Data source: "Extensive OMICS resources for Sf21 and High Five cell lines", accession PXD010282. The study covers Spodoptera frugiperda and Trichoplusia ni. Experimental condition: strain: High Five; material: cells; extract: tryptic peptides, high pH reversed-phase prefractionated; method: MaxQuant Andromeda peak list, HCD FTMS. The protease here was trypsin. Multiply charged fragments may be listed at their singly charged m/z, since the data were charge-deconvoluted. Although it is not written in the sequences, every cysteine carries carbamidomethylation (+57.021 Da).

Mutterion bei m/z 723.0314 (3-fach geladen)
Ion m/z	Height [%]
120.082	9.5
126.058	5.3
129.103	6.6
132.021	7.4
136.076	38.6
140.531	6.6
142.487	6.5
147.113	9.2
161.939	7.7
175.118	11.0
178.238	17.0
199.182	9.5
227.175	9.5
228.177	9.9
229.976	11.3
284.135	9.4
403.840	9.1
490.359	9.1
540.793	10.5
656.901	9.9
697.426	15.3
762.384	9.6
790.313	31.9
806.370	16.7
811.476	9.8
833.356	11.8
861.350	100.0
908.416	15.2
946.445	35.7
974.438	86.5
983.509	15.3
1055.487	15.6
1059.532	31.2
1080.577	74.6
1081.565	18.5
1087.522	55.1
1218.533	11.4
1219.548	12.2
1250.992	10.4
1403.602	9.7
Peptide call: RCEDASAALLPGDGGPPAITAK, fairly confident
Precursor error: -0.7 ppm
Intensity explained: 64%
Bond coverage: 8 of 21
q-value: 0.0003
Residues the ladder does not order: R1-A7, G12-D13, P16-A21
Marked peaks:
129.103 → y1-H2O
147.113 → y1
199.182 → int LL-CO
227.175 → int LL
540.793 → y12^2
697.426 → y7
790.313 → b7
811.476 → y9
833.356 → a8
861.350 → b8
946.445 → a9
974.438 → b9
983.509 → y11
1059.532 → a10
1080.577 → y12
1087.522 → b10